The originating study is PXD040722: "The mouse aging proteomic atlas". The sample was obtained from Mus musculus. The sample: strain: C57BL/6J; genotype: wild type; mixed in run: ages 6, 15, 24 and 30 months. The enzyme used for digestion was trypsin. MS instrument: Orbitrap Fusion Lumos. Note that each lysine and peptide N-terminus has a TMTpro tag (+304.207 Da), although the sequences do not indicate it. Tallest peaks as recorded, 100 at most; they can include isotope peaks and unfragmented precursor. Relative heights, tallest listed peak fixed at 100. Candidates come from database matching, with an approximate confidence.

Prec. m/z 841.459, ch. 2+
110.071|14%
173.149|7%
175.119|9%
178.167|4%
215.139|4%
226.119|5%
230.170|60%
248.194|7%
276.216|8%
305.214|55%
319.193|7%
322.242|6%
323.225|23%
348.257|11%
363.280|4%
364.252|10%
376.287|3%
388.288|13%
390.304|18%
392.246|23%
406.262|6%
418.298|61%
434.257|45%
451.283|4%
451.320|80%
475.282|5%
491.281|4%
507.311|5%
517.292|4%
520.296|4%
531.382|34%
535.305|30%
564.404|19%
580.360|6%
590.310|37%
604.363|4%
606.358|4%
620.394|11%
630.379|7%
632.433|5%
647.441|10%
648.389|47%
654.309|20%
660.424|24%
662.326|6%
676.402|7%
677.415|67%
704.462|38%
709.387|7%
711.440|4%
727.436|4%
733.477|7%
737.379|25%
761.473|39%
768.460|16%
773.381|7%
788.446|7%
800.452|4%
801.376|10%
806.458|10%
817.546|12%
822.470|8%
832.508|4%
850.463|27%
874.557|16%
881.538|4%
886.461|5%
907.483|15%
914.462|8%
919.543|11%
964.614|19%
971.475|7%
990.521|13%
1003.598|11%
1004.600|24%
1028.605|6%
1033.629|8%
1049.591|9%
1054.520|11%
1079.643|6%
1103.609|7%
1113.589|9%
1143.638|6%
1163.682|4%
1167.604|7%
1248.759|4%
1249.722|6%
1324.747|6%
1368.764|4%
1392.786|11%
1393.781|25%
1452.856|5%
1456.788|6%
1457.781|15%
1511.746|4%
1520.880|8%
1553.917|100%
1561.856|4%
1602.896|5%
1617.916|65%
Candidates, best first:
1) SM[Oxidation]DFIGM[Oxidation]IK, 0.90
Chemical formula: C62[13C]14H126N12[15N]4O21S2
Monoisotopic mass: 1680.9076 Da
Matched intensity: 32%
Bonds covered: 8 of 8
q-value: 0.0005
Stretches of unproven order: none
What each peak is:
- 305.214: cleaved tag
- 364.252: a1
- 392.246: b1
- 451.320: y1
- 475.282: b2-CH4SO
- 564.404: y2
- 590.310: b3-CH4SO
- 647.441: y3-CH4SO
- 654.309: b3
- 704.462: y4-CH4SO
- 711.440: y3
- 737.379: b4-CH4SO
- 768.460: y4
- 773.381: a4
- 801.376: b4
- 817.546: y5-CH4SO
- 850.463: b5-CH4SO
- 881.538: y5
- 886.461: a5
- 907.483: b6-CH4SO
- 914.462: b5
- 964.614: y6-CH4SO
- 971.475: b6
- 1028.605: y6
- 1054.520: b7-CH4SO
- 1079.643: y7-CH4SO
- 1143.638: y7
- 1167.604: b8-CH4SO